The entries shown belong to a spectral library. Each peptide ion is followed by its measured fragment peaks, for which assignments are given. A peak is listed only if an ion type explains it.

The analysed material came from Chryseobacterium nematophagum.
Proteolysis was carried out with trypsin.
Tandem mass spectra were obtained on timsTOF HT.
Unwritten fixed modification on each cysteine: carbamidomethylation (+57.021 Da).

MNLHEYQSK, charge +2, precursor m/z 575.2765
246.090 : 6 [b2]; 344.195 : 3 [y3-H2O]; 345.176 : 5 [y3-NH3]; 359.175 : 6 [b3]; 380.195 : 8 [int LHE]; 412.161 : 8 [int HEY-H2O];
430.173 : 6 [int HEY]; 450.191 : 4 [b7-NH3^2]; 468.236 : 8 [a4]; 494.237 : 7 [int NLHE]; 496.235 : 13 [b4]; 509.751 : 12 [y8^2];
525.266 : 30 [y4]; 558.230 : 7 [int HEYQ]; 566.268 : 5 [precursor-H2O^2]; 597.281 : 6 [a5]; 608.251 : 6 [b5-NH3]; 625.279 : 25 [b5];
636.298 : 7 [y5-H2O]; 637.285 : 4 [y5-NH3]; 654.309 : 58 [y5]; 760.343 : 12 [a6]; 770.329 : 3 [b6-H2O]; 773.356 : 14 [y6-H2O];
774.348 : 4 [y6-NH3]; 788.347 : 12 [b6]; 791.370 : 100 [y6]; 904.454 : 56 [y7]; 916.400 : 13 [b7]; 985.425 : 4 [b8-H2O];
1000.476 : 6 [y8-H2O]; 1018.496 : 48 [y8]; 1149.537 : 93 [precursor]
Reliability: firm

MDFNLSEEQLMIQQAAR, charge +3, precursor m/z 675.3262
428.221 : 4 [y4-NH3]; 445.252 : 26 [y4]; 490.233 : 8 [int DFNL]; 508.183 : 14 [b4]; 556.285 : 9 [y5-NH3]; 573.311 : 100 [y5];
593.278 : 5 [a5]; 604.236 : 11 [b5-NH3]; 621.273 : 29 [b5]; 669.363 : 5 [y6-NH3]; 686.395 : 91 [y6]; 691.279 : 8 [b6-NH3];
708.307 : 5 [b6]; 817.433 : 96 [y7]; 837.344 : 11 [b7]; 930.522 : 32 [y8]; 949.370 : 8 [b8-NH3]; 966.385 : 16 [b8];
1094.447 : 32 [b9]; 1207.532 : 12 [b10]
Reliability: firm

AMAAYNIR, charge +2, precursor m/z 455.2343
288.203 : 3 [y2]; 402.246 : 5 [y3]; 420.184 : 2 [int AAYN]; 548.279 : 1 [y4-NH3]; 565.309 : 13 [y4]; 636.348 : 46 [y5];
690.355 : 2 [y6-NH3]; 707.385 : 100 [y6]; 838.420 : 4 [y7]
Reliability: firm

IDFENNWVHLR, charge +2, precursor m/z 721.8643
288.202 : 8 [y2]; 425.262 : 53 [y3]; 505.228 : 5 [b4]; 507.297 : 7 [y4-NH3]; 524.331 : 34 [y4]; 525.269 : 9 [y8-H2O^2];
599.289 : 6 [y9-NH3^2]; 656.308 : 13 [y10-H2O^2]; 710.410 : 34 [y5]; 712.854 : 6 [precursor-H2O^2]; 716.291 : 9 [b6-NH3]; 733.323 : 7 [b6];
807.425 : 5 [y6-NH3]; 824.452 : 33 [y6]; 919.389 : 6 [b7]; 921.463 : 11 [y7-NH3]; 938.495 : 47 [y7]; 1018.456 : 5 [b8];
1067.538 : 38 [y8]; 1214.609 : 78 [y9]; 1312.614 : 5 [y10-NH3]; 1329.630 : 16 [y10]; 1442.725 : 100 [precursor]
Reliability: firm